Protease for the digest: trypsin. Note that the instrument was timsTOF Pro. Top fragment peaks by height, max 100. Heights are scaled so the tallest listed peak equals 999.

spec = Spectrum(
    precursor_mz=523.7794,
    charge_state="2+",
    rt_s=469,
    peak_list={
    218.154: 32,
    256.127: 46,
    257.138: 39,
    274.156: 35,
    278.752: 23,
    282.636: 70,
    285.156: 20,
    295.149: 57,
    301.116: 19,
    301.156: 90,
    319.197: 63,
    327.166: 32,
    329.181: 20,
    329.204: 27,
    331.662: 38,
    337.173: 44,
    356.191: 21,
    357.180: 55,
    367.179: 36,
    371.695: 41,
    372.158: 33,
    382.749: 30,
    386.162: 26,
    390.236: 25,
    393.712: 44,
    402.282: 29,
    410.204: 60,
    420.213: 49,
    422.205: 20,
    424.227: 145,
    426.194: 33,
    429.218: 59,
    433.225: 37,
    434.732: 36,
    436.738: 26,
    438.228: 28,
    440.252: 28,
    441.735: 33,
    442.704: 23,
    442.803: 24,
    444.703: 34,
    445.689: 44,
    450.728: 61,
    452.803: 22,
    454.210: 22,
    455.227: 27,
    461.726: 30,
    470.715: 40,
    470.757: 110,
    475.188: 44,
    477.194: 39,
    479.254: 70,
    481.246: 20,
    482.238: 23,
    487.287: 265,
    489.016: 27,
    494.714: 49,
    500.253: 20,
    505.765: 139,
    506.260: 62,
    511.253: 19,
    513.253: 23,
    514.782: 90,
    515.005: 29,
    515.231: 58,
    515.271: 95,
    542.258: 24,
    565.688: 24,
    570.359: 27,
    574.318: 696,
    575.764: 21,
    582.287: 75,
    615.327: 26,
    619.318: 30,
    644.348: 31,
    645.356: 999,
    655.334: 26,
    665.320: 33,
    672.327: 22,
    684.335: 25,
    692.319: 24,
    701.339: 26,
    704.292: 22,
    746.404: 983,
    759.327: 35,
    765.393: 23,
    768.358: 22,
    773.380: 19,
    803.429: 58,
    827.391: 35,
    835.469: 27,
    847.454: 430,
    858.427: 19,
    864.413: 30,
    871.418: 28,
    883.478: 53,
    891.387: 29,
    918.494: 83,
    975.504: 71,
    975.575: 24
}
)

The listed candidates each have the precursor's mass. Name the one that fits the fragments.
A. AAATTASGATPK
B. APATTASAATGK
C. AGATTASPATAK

The answer is AGATTASPATAK, option C. Counting the matched b and y ions gives 1 for A, 1 for B and 12 for C.

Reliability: 0.99
Fragment assignments: 218.154 y2; 256.127 int(ASP); 301.156 b4; 319.197 y3; 327.166 int(ASPA); 390.236 y4; 424.227 y9^2; 455.227 b6-H2O; 479.254 y11-H2O^2; 487.287 y5; 514.782 precursor-H2O^2; 515.271 precursor-NH3^2; 542.258 b7-H2O; 574.318 y6; 645.356 y7; 746.404 y8; 847.454 y9; 918.494 y10; 975.504 y11